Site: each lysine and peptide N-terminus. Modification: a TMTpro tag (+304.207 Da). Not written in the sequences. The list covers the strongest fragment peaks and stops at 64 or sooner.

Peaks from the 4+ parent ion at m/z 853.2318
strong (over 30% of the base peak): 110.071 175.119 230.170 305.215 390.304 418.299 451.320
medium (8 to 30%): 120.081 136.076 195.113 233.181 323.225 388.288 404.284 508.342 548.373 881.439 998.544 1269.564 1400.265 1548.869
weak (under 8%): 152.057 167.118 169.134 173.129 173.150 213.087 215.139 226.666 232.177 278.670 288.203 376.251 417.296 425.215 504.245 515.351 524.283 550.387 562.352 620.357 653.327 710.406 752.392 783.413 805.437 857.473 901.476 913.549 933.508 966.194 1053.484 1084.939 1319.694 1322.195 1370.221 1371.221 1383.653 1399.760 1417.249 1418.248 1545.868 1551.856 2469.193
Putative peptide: LPPPPDIKKEISEGDEVEVYSR
Certainty: 99%
Monoisotopic mass: 3408.8962 Da; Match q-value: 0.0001; Species: Homo sapiens; Observed mass: 3408.898 Da; Order not fixed by the main ion series: P4-I11, S12-E13, G14-D15, Y20-S21
Fragment assignments: 136.08 immonium Y, 175.12 y1, 305.22 whole tag, 390.30 a1, 418.30 b1, 425.22 y3, 504.25 internal PPPPD, 515.35 b2, 524.28 y4, 653.33 y5, 752.39 y6, 881.44 y7, 933.51 y19^3, 1053.48 y9, 1269.56 y11, 1399.76 y19^2, 1400.27 y19^2 isotope

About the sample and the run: Material from Homo sapiens was analysed. Conditions of this sample: strain: LNCaP; material: nuclear lysate. Enzymatic digestion was performed using trypsin. Fragmentation: HCD; instrument: Orbitrap Exploris 480.